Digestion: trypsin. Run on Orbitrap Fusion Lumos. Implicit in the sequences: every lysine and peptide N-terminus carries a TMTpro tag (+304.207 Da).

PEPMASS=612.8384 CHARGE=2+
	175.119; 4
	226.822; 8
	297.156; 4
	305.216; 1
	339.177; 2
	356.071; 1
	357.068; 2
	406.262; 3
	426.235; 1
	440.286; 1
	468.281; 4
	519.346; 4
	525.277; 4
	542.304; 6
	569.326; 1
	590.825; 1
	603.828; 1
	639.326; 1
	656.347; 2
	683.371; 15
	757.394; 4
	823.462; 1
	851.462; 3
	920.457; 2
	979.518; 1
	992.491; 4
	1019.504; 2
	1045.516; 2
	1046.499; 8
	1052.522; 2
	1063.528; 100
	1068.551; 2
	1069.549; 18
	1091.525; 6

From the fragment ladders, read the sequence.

The precursor m/z of 612.8384 at charge 2+ translates to a neutral mass of 1223.662 Da.

The y-ion series, read from the C-terminus, with a start of 19.018 (water plus a proton):
y1 175.119: +156.101 = R
y 542.304: +367.185 = unidentified residues
y 656.347: +114.043 = N
y 757.394: +101.047 = T
Subtracting the last y ion from MH+: 467.28 = Y with the terminal +304.21

b series, read from the N-terminus, beginning at a proton (1.007):
b1 468.281: +467.274 = Y with the terminal +304.21
b2 569.326: +101.045 = T
b3 683.371: +114.045 = N
b5 851.462: +168.091 = a gap that could be A + P
b6 979.518: +128.056 = Q
From: last b ion; to: whole peptide (MH+ - H2O); difference: 227.14 = a gap that could be A + R, or L/I + N, or Q + V

From b 979.518, y 175.119 and the neutral mass: 71.04 = A

The steps fix YTN[168.091 Da]QAR, where a mass stands for residues that they leave open.

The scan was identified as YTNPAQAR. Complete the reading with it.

168.091 Da is PA, whose residues add up to 168.090.
Total: 1223.658 Da calculated, 1223.662 Da from the precursor.

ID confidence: 99%
Peak assignments: 175.119 y1 +R | 542.304 y5 | 656.347 y6 +N | 757.394 y7 +T | 468.281 b1 +Y | 569.326 b2 +T | 683.371 b3 +N | 851.462 b5 +PA | 979.518 b6 +Q | 525.277 y5-NH3 | 639.326 y6-NH3 | 440.286 a1 | 823.462 a5 | 603.828 prec-H2O++ | 297.156 internal PAQ | 305.216 whole tag